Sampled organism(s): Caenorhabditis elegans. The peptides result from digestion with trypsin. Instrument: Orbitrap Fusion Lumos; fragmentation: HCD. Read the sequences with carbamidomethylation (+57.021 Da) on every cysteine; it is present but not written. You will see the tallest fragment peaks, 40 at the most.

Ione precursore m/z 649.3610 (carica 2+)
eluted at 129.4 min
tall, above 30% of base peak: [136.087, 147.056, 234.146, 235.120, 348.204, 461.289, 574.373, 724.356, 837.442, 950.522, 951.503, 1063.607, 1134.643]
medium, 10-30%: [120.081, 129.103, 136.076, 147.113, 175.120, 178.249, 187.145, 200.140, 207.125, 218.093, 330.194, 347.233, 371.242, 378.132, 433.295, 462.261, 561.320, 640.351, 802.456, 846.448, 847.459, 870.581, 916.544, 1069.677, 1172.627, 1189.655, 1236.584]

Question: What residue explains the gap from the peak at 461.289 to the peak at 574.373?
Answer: Taking the difference yields 113.084, in agreement with leucine or isoleucine (L/I), residue mass 113.084.

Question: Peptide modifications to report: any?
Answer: Yes. The peptide carries the following: an acetaldehyde adduct on the N-terminus.

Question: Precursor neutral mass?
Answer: 1296.707 Da; that is (m/z − 1.00728) times 2.

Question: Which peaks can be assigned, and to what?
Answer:
b2: 235.12
y9: 1063.61
y10: 1134.64
y7: 837.44
b8: 951.50
b3: 348.20
a1: 136.09
y6: 724.36
b4: 461.29
y2: 234.15
y8: 950.52
b5: 574.37
imm F: 120.08
y3: 347.23
a2: 207.13
y4: 462.26
a4: 433.30
b3-H2O: 330.19
y1-H2O: 129.10
y1: 147.11
internal FDD: 378.13

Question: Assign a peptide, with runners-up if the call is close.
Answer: (+26.02)-HALIIFDDLSK (prob. 85%); else something else (prob. 15%)

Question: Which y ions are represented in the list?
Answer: y1, y2, y3, y4, y6, y7, y8, y9 and y10.